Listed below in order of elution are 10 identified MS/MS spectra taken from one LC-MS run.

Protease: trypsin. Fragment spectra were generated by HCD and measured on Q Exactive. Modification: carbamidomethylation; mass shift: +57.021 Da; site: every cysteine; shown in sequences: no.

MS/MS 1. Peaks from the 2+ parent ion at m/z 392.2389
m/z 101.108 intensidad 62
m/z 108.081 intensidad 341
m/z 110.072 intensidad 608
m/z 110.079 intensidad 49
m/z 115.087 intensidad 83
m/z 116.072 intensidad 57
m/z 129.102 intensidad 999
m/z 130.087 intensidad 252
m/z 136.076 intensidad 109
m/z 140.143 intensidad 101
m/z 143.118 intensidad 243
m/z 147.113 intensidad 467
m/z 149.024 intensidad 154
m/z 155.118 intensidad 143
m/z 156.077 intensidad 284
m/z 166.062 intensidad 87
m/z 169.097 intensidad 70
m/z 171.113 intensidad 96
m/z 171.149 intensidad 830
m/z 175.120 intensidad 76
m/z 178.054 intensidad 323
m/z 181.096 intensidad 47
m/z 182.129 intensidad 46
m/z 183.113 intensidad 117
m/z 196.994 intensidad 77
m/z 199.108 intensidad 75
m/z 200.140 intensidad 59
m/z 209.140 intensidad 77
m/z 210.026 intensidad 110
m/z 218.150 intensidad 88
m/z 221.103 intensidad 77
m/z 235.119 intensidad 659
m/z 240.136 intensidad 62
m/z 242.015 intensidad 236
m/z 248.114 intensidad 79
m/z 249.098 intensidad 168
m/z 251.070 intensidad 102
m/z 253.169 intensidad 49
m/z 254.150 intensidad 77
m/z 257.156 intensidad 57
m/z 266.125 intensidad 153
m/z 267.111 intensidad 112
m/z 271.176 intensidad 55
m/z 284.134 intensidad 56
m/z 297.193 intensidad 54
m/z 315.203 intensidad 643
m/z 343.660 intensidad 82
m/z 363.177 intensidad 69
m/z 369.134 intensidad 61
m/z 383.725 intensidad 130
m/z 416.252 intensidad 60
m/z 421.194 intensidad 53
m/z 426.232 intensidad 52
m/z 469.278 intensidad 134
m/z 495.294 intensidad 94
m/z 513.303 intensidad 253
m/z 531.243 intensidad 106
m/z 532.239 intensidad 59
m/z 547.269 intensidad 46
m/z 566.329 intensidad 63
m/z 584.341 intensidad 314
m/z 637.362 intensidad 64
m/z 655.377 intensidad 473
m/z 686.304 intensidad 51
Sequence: KAAPTPAK
How sure: 0.99
Other contenders: none found
Precursor neutral mass: 782.463 Da
Matched peaks: 147.113: y1 | 218.150: y2 | 315.203: y3 | 416.252: y4 | 513.303: y5 | 257.156: y5^2+ | 584.341: y6 | 655.377: y7 | 200.140: b2 | 271.176: b3 | 469.278: b5 | 566.329: b6 | 637.362: b7 | 129.102: y1-H2O | 130.087: y1-NH3 | 297.193: y3-H2O | 495.294: y5-H2O | 182.129: b2-H2O | 183.113: b2-NH3 | 253.169: b3-H2O | 254.150: b3-NH3 | 101.108: a1 | 383.725: p-NH3^2+ | 240.136: internal-AAP

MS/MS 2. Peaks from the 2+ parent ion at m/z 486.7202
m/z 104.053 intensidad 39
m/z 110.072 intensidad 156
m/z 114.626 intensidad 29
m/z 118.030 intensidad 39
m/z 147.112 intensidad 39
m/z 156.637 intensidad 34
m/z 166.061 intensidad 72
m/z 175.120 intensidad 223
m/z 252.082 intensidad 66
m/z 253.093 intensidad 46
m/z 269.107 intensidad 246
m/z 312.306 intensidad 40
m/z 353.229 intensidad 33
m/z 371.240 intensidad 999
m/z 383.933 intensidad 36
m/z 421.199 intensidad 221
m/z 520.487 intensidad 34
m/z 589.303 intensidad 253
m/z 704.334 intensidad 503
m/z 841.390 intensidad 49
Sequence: MHDGGSGGVR
How sure: 0.90
Other contenders: none found
Precursor neutral mass: 971.426 Da
Matched peaks: 175.120: y1 | 589.303: y7 | 704.334: y8 | 841.390: y9 | 421.199: y9^2+ | 269.107: b2 | 253.093: internal-HD | 104.053: immonium M | 110.072: immonium H

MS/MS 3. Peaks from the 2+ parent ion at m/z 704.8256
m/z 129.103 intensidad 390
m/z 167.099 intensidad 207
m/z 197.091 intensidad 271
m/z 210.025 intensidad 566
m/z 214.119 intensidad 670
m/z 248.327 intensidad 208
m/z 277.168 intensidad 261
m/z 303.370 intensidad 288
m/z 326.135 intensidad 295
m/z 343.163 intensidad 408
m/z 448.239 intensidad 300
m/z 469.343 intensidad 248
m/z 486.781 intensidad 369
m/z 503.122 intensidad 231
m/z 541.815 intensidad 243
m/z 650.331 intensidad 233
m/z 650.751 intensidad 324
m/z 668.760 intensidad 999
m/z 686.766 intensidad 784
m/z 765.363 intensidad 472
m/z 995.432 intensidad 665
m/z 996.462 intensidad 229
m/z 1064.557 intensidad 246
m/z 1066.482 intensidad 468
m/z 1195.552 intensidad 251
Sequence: VNEATEDTTEATK
How sure: 0.90
Other contenders: none found
Precursor neutral mass: 1407.637 Da
Matched peaks: 448.239: y4 | 650.331: y6 | 765.363: y7 | 1066.482: y10 | 1195.552: y11 | 214.119: b2 | 343.163: b3 | 129.103: y1-H2O | 197.091: b2-NH3 | 326.135: b3-NH3

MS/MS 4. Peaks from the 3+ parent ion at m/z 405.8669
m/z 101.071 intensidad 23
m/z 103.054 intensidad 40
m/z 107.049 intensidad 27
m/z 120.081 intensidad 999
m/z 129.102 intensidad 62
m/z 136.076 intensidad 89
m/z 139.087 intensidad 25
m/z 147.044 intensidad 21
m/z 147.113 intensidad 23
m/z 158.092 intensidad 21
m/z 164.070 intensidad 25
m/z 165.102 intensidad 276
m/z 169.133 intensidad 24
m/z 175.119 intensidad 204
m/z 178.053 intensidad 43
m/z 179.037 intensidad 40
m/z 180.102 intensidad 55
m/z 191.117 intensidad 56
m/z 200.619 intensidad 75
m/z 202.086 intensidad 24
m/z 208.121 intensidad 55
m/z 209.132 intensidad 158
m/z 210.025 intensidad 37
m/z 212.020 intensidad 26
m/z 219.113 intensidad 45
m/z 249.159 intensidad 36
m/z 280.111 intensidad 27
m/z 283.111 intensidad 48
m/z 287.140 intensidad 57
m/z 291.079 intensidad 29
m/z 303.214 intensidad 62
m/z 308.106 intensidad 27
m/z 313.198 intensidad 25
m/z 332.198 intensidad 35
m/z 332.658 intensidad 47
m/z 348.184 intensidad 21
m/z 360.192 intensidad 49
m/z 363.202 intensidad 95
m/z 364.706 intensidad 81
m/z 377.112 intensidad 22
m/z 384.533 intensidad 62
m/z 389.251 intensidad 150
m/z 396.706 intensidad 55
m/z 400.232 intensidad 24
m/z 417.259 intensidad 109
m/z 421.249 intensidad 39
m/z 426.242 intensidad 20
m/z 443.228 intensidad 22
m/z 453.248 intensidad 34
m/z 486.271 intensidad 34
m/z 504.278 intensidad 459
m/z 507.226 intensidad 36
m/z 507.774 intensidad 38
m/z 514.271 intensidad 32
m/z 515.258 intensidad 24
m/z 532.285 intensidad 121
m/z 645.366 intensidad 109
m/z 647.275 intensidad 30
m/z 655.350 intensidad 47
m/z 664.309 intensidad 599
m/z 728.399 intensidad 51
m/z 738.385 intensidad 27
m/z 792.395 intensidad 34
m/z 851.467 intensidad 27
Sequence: M(ox)YLM(ox)LDNKR
How sure: 0.99
Other contenders: none found
Precursor neutral mass: 1214.579 Da
Matched peaks: 175.119: y1 | 303.214: y2 | 417.259: y3 | 209.132: y3^2+ | 532.285: y4 | 645.366: y5 | 396.706: y6^2+ | 453.248: y7^2+ | 158.092: y1-NH3 | 400.232: y3-NH3 | 200.619: y3-NH3^2+ | 514.271: y4-H2O | 515.258: y4-NH3 | 364.706: y6-CH4SO^2+ | 421.249: y7-CH4SO^2+ | 360.192: b3-CH4SO | 507.226: b4-CH4SO | 283.111: a2 | 384.533: p-CH4SO^3+ | 136.076: immonium Y

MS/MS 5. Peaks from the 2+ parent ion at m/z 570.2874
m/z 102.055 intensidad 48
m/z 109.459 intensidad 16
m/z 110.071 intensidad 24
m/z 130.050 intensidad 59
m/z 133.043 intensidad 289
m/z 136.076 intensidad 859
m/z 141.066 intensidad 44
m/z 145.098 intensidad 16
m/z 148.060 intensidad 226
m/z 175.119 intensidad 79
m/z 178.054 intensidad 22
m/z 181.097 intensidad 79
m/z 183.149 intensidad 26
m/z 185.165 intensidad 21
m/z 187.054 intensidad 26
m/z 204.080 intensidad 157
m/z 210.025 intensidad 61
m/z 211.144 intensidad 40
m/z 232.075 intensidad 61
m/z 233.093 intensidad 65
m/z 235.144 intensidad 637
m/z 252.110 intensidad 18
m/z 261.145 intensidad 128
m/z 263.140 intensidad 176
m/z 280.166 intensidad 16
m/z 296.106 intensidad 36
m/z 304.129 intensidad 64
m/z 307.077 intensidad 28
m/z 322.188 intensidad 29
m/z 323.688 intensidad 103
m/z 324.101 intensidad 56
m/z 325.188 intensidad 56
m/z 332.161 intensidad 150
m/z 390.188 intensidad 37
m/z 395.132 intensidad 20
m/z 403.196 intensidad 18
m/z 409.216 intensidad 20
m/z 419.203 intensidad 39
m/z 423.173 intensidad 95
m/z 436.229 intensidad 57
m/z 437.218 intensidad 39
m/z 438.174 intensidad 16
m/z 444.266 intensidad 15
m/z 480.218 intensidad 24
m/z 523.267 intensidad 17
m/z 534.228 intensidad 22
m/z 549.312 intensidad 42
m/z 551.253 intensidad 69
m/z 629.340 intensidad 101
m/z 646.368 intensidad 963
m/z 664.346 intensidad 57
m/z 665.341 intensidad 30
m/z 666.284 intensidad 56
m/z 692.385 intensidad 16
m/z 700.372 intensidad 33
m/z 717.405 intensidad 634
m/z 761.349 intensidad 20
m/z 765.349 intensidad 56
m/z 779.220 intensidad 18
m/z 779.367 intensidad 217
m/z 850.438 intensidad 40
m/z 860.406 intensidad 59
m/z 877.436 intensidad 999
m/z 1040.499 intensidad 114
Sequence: VYCAPLNFR
How sure: 0.99
Other contenders: none found
Precursor neutral mass: 1138.560 Da
Matched peaks: 175.119: y1 | 322.188: y2 | 436.229: y3 | 549.312: y4 | 646.368: y5 | 323.688: y5^2+ | 717.405: y6 | 877.436: y7 | 1040.499: y8 | 263.140: b2 | 423.173: b3 | 419.203: y3-NH3 | 629.340: y5-NH3 | 700.372: y6-NH3 | 860.406: y7-NH3 | 235.144: a2 | 183.149: internal-PL-CO | 204.080: internal-CA-CO | 211.144: internal-PL | 232.075: internal-CA | 296.106: internal-YC-CO | 324.101: internal-YC | 325.188: internal-PLN | 133.043: immonium C(cam) | 136.076: immonium Y

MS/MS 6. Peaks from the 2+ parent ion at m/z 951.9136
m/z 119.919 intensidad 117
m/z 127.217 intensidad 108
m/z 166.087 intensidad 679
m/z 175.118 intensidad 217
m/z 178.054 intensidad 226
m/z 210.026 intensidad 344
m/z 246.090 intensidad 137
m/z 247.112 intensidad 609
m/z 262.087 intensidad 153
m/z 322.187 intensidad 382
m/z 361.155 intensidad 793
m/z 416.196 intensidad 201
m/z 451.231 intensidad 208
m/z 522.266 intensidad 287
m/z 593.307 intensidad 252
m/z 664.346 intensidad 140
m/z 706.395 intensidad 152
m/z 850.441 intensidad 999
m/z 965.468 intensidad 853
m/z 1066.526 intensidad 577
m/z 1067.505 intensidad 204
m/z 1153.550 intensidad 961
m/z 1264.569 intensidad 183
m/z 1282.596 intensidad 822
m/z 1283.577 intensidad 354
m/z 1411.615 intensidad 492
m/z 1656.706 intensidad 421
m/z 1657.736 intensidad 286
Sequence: VM(ox)NMEESNNGSLSAEFK
How sure: 0.90
Other contenders: none found
Precursor neutral mass: 1901.813 Da
Matched peaks: 1066.526: y10 | 1153.550: y11 | 1282.596: y12 | 1656.706: y15 | 247.112: b2 | 361.155: b3 | 1264.569: y12-H2O | 246.090: internal-NM | 262.087: internal-M(ox)N

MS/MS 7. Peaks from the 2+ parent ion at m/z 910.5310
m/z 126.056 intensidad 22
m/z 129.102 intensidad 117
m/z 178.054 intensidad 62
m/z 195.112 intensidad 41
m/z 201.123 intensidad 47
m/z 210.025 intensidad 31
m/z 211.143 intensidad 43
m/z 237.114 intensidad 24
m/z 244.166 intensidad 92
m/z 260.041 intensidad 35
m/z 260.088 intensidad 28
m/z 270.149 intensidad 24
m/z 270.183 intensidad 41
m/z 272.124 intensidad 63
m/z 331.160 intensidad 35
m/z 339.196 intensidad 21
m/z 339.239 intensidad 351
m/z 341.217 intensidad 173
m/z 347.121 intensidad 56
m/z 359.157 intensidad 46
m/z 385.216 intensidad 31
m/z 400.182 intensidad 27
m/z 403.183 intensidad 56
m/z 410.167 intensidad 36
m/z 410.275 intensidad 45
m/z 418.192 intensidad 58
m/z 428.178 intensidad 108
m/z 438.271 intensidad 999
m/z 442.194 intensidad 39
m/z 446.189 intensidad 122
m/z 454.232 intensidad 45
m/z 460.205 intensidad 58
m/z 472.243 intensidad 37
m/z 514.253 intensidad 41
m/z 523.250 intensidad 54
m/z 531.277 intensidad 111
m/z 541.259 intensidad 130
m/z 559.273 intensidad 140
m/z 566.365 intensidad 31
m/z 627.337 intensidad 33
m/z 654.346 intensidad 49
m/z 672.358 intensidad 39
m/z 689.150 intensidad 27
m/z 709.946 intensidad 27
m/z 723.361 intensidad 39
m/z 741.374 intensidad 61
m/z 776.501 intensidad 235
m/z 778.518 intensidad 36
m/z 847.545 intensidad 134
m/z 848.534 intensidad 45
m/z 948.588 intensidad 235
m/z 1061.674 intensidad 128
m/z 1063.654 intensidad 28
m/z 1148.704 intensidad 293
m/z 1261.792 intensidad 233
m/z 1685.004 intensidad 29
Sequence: LSSDGVLSITAPLKPPPK
How sure: 0.99
Other contenders: none found
Precursor neutral mass: 1819.047 Da
Matched peaks: 244.166: y2 | 341.217: y3 | 438.271: y4 | 566.365: y5 | 776.501: y7 | 847.545: y8 | 948.588: y9 | 1061.674: y10 | 1148.704: y11 | 1261.792: y12 | 201.123: b2 | 403.183: b4 | 460.205: b5 | 559.273: b6 | 672.358: b7 | 129.102: y1-H2O | 270.149: b3-H2O | 442.194: b5-H2O | 541.259: b6-H2O | 654.346: b7-H2O | 741.374: b8-H2O | 531.277: a6 | 195.112: internal-PP | 211.143: internal-PL | 260.088: internal-SDG | 270.183: internal-GVL | 272.124: internal-DGV | 339.239: internal-PLK | 347.121: internal-SSDG | 359.157: internal-SDGV | 410.275: internal-APLK

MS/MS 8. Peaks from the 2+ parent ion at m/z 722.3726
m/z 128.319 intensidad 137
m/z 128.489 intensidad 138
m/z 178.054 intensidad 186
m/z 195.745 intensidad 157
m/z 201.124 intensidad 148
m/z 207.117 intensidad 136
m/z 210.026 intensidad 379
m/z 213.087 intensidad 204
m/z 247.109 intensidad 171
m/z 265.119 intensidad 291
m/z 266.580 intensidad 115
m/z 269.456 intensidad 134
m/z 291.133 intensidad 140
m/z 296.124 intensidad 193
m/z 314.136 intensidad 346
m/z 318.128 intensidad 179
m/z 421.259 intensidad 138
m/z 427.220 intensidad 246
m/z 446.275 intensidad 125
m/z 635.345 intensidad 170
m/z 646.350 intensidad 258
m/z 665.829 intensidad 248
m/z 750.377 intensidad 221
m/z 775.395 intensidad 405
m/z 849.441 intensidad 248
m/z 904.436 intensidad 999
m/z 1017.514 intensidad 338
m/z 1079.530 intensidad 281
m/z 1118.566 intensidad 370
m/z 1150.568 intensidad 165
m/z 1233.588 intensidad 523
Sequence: LPDTIEEAEALSR
How sure: 0.99
Other contenders: none found
Precursor neutral mass: 1442.731 Da
Matched peaks: 446.275: y4 | 646.350: y6 | 775.395: y7 | 904.436: y8 | 1017.514: y9 | 1118.566: y10 | 1233.588: y11 | 665.829: y12^2+ | 427.220: b4 | 201.124: internal-LS | 213.087: internal-PD | 296.124: internal-PDT-H2O | 314.136: internal-PDT

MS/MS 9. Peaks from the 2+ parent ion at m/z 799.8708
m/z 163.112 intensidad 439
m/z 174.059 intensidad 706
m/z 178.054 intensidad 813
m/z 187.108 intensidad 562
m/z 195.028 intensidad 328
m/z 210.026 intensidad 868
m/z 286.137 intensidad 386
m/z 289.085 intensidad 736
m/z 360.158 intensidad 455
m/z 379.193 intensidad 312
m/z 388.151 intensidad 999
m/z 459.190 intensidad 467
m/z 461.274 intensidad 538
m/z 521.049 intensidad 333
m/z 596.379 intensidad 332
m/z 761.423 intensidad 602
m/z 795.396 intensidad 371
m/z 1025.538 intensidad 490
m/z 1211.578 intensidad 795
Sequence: (ac)-MDVADTYATQSQVK
How sure: 0.99
Other contenders: none found
Precursor neutral mass: 1597.727 Da
Matched peaks: 461.274: y4 | 761.423: y7 | 1025.538: y9 | 1211.578: y11 | 174.059: b1 | 289.085: b2 | 388.151: b3 | 459.190: b4 | 360.158: a3

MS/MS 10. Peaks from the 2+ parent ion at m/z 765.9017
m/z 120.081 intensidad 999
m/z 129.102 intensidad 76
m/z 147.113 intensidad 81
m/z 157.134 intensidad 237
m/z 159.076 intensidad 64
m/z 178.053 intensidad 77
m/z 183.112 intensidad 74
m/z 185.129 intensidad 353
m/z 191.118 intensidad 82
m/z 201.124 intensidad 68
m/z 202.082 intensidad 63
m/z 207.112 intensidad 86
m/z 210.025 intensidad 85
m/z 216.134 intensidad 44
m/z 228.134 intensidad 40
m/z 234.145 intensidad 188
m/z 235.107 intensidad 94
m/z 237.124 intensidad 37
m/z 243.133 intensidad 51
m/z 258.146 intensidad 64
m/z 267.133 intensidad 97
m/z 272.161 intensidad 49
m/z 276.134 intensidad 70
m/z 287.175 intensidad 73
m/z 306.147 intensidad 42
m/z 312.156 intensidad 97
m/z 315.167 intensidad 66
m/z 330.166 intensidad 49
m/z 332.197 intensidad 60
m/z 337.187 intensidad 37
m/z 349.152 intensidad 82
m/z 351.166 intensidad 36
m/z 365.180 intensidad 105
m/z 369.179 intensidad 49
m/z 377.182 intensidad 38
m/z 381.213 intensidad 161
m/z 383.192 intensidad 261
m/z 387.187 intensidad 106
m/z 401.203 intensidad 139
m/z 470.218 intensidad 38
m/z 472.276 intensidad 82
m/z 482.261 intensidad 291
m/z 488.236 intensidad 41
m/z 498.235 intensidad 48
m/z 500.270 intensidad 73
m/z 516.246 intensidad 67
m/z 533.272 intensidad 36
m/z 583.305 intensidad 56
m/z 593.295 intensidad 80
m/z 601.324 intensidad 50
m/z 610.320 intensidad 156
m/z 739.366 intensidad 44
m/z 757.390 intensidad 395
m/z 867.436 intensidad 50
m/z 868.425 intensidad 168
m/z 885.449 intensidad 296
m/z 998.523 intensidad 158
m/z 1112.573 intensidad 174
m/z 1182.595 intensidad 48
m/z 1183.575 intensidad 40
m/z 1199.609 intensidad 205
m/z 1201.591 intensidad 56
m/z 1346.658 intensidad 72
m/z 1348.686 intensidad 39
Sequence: LAFSNLQFQTFSK
How sure: 0.99
Other contenders: none found
Precursor neutral mass: 1529.789 Da
Matched peaks: 147.113: y1 | 234.145: y2 | 381.213: y3 | 482.261: y4 | 610.320: y5 | 757.390: y6 | 885.449: y7 | 998.523: y8 | 1112.573: y9 | 1199.609: y10 | 185.129: b2 | 332.197: b3 | 533.272: b5 | 129.102: y1-H2O | 216.134: y2-H2O | 593.295: y5-NH3 | 867.436: y7-H2O | 868.425: y7-NH3 | 516.246: b5-NH3 | 157.134: a2 | 202.082: internal-SN | 207.112: internal-FS-CO | 228.134: internal-NL | 235.107: internal-FS | 276.134: internal-QF | 306.147: internal-AFS | 315.167: internal-SNL | 349.152: internal-FSN | 377.182: internal-FQT | 120.081: immonium F